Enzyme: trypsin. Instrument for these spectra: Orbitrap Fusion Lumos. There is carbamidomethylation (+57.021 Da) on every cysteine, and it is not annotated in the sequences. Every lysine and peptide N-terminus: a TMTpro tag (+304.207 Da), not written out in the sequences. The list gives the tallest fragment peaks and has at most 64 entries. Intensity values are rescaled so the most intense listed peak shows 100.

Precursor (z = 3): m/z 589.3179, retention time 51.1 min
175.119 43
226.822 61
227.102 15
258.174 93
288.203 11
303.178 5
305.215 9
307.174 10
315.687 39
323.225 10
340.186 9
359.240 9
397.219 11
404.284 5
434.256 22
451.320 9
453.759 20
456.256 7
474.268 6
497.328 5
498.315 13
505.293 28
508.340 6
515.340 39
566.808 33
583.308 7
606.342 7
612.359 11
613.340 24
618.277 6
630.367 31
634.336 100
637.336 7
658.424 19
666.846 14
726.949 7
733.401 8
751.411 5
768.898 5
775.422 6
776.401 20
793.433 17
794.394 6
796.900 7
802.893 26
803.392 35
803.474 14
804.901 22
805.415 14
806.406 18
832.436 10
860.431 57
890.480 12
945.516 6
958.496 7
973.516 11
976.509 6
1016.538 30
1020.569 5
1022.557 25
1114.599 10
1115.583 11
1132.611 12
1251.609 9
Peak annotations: {"634.336": "b3+", "258.174": "y4++", "860.431": "b5+", "175.119": "y1+", "515.340": "y4+", "315.687": "y5++", "566.808": "y9++", "630.367": "y5+", "505.293": "b2+", "613.340": "y5-NH3+", "434.256": "b1+", "453.759": "y7++", "776.401": "y6-NH3+", "793.433": "y6+", "227.102": "int EP", "666.846": "y11++", "498.315": "y4-NH3+", "1132.611": "y9+", "1115.583": "y9-NH3+", "397.219": "y6++", "973.516": "b6+", "307.174": "y5-NH3++", "832.436": "a5+", "1114.599": "y9-H2O+", "340.186": "int PEI", "305.215": "intact tag", "1251.609": "b8+", "583.308": "precursor-H2O+++", "456.256": "int N(deam)AIR", "606.342": "a3+", "618.277": "int PEIYN(deam)", "945.516": "a6+", "497.328": "y4-H2O+"}
Proposed sequence: EAEPEIYN(deam)AIRR (99%)
Calculated mass: 1764.9331 Da; Precursor mass error: -0.7 ppm; Share of listed intensity explained: 64%; Order taken from the database: P4-E5, A9-R11